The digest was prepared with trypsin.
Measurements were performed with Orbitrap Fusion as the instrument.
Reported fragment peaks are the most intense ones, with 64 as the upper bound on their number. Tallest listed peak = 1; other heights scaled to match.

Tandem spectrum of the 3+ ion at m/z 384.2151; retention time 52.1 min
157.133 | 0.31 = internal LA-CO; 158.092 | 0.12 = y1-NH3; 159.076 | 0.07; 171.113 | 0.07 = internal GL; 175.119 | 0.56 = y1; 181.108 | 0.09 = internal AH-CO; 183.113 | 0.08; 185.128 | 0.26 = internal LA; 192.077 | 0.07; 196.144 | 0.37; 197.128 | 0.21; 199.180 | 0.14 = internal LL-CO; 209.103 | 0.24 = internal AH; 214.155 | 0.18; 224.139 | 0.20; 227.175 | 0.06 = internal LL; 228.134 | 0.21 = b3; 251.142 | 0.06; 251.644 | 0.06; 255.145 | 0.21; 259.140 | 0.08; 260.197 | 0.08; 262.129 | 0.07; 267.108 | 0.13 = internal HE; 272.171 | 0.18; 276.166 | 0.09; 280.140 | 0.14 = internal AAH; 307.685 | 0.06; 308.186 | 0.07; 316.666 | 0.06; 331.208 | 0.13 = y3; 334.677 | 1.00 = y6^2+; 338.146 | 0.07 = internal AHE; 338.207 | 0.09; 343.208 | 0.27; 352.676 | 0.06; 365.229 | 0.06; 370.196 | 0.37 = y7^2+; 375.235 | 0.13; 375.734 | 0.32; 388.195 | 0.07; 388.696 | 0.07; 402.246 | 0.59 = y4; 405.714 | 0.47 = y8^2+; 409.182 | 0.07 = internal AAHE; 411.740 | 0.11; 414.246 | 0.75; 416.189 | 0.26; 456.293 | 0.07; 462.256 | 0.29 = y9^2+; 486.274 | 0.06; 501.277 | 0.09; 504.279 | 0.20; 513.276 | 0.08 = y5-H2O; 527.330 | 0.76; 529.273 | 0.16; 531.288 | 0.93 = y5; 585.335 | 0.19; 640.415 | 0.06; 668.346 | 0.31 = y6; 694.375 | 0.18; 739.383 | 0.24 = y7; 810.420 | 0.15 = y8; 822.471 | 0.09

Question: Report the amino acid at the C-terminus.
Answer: That is arginine (R).

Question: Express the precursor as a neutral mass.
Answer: A neutral mass of 1149.623 Da follows from (m/z − 1.00728) × 3.

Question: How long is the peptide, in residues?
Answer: 12 residues long.

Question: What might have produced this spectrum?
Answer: GGLLAAHEAGVR - almost certain

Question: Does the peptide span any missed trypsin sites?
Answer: Zero missed sites.

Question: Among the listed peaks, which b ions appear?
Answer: b3.

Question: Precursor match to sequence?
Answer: Using the theoretical m/z of 384.2158, one obtains an error of -1.7 ppm.

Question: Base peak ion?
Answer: For m/z 334.677, the assignment is y6^2+: the last 6 residues (HEAGVR), charge 2+.